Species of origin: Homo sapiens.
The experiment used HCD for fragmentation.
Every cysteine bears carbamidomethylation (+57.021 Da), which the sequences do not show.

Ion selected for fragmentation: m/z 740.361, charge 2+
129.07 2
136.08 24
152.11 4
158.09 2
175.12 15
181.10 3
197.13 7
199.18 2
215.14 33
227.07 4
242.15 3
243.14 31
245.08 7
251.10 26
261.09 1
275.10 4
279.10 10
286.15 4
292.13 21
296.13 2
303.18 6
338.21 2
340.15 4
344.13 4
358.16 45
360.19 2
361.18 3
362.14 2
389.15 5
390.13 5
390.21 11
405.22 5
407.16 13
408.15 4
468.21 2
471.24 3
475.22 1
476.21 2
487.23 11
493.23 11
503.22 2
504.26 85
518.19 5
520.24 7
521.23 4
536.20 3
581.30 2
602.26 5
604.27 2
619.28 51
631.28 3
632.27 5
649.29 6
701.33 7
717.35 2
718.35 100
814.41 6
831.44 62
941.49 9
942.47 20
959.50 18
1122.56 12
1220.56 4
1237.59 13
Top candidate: LEDYQIVDNSQR [0.99]
Modified residues: none | Elemental formula: C62H98N18O24 | Theoretical neutral mass: 1478.7001 Da | Matched intensity: 90% | Bonds covered: 10 of 11 | Protein match: Spartin (SPART, Q8N0X7) | Position in protein: 625-636 | Observed mass: 1478.707 Da
Labelled peaks: 136.08 = imm(Y); 158.09 = y1-NH3; 175.12 = y1; 215.14 = a2; 227.07 = internal ED-H2O; 242.15 = internal QI; 243.14 = b2; 245.08 = internal ED; 251.10 = internal DY-CO; 279.10 = internal DY; 286.15 = y2-NH3; 292.13 = internal YQ; 303.18 = y2; 340.15 = b3-H2O; 358.16 = b3; 390.21 = y3; 405.22 = internal YQI; 407.16 = internal DYQ; 471.24 = y8-H2O++; 487.23 = y4-NH3; 493.23 = a4; 503.22 = b4-H2O; 504.26 = y4; 520.24 = internal DYQI; 521.23 = b4; 536.20 = internal EDYQ; 602.26 = y5-NH3; 619.28 = y5; 631.28 = b5-H2O; 649.29 = b5; 701.33 = y6-NH3; 718.35 = y6; 814.41 = y7-NH3; 831.44 = y7; 941.49 = y8-H2O; 942.47 = y8-NH3; 959.50 = y8; 1122.56 = y9; 1220.56 = y10-NH3; 1237.59 = y10